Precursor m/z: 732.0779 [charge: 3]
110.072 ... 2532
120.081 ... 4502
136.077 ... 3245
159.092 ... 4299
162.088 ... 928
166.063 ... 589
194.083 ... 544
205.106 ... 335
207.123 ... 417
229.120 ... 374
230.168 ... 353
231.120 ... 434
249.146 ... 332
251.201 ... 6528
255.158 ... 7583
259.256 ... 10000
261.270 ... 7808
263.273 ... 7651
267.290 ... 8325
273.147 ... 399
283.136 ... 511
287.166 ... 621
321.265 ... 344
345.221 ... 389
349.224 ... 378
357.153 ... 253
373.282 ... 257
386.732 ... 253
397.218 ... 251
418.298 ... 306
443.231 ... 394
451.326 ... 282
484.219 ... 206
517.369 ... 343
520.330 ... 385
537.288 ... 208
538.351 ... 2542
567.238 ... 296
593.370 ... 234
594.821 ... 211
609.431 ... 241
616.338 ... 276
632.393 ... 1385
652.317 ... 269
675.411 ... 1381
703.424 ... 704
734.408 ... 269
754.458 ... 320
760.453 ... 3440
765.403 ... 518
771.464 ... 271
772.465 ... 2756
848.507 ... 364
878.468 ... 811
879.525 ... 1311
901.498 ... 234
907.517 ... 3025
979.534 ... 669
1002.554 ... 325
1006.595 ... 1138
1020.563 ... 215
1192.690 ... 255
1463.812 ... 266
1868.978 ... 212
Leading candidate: [TMTpro]-LVDAGFVWTEPHSK[TMTpro] (very strong, 99%)
Modified residues: a TMTpro tag on the N-terminus and a TMTpro tag on K14
Monoisotopic mass: 2193.2079 Da
Explained intensity: 33%
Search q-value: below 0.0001
Precursor neutral mass: 2193.212 Da
Annotation:
110.072 ... 2532 <immonium H>
120.081 ... 4502 <immonium F>
136.077 ... 3245 <unassigned>
159.092 ... 4299 <immonium W>
162.088 ... 928 <unassigned>
166.063 ... 589 <unassigned>
194.083 ... 544 <unassigned>
205.106 ... 335 <unassigned>
207.123 ... 417 <unassigned>
229.120 ... 374 <unassigned>
230.168 ... 353 <unassigned>
231.120 ... 434 <unassigned>
249.146 ... 332 <unassigned>
251.201 ... 6528 <unassigned>
255.158 ... 7583 <unassigned>
259.256 ... 10000 <unassigned>
261.270 ... 7808 <unassigned>
263.273 ... 7651 <unassigned>
267.290 ... 8325 <unassigned>
273.147 ... 399 <unassigned>
283.136 ... 511 <unassigned>
287.166 ... 621 <unassigned>
321.265 ... 344 <unassigned>
345.221 ... 389 <unassigned>
349.224 ... 378 <unassigned>
357.153 ... 253 <unassigned>
373.282 ... 257 <unassigned>
386.732 ... 253 <y4^2+>
397.218 ... 251 <unassigned>
418.298 ... 306 <b1>
443.231 ... 394 <unassigned>
451.326 ... 282 <y1>
484.219 ... 206 <unassigned>
517.369 ... 343 <b2>
520.330 ... 385 <unassigned>
537.288 ... 208 <unassigned>
538.351 ... 2542 <y2>
567.238 ... 296 <unassigned>
593.370 ... 234 <unassigned>
594.821 ... 211 <y7^2+>
609.431 ... 241 <unassigned>
616.338 ... 276 <unassigned>
632.393 ... 1385 <b3>
652.317 ... 269 <unassigned>
675.411 ... 1381 <y3>
703.424 ... 704 <b4>
734.408 ... 269 <unassigned>
754.458 ... 320 <y4-H2O>
760.453 ... 3440 <b5>
765.403 ... 518 <unassigned>
771.464 ... 271 <unassigned>
772.465 ... 2756 <y4>
848.507 ... 364 <unassigned>
878.468 ... 811 <unassigned>
879.525 ... 1311 <a6>
901.498 ... 234 <y5>
907.517 ... 3025 <b6>
979.534 ... 669 <unassigned>
1002.554 ... 325 <y6>
1006.595 ... 1138 <b7>
1020.563 ... 215 <unassigned>
1192.690 ... 255 <b8>
1463.812 ... 266 <unassigned>
1868.978 ... 212 <unassigned>

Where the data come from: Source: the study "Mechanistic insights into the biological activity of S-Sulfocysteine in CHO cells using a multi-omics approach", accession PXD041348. Source species: Cricetulus griseus. Proteolysis: trypsin. Data were collected on timsTOF Pro.